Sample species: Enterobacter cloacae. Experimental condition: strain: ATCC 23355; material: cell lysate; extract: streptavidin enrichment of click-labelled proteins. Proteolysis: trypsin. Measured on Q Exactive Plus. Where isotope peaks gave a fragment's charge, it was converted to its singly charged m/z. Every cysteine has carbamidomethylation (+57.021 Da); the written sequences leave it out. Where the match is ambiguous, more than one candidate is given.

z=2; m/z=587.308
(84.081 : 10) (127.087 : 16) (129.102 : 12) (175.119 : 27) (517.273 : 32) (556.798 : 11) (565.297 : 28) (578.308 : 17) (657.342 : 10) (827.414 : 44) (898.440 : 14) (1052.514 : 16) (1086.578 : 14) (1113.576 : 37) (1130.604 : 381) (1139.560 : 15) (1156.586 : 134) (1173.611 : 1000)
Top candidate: TGK[+43.0058]GGGRPASSR, 0.25; or [+43.0058]-TGKGGGRPASSR, 0.15
The fragments leave the site open.
Neutral mass: 1172.601 Da
Annotation, taking the likeliest candidate: precursor 1173.61, y9-NH3 827.41, y5 517.27, y1 175.12, precursor-H2O^2+ 578.31, b7 657.34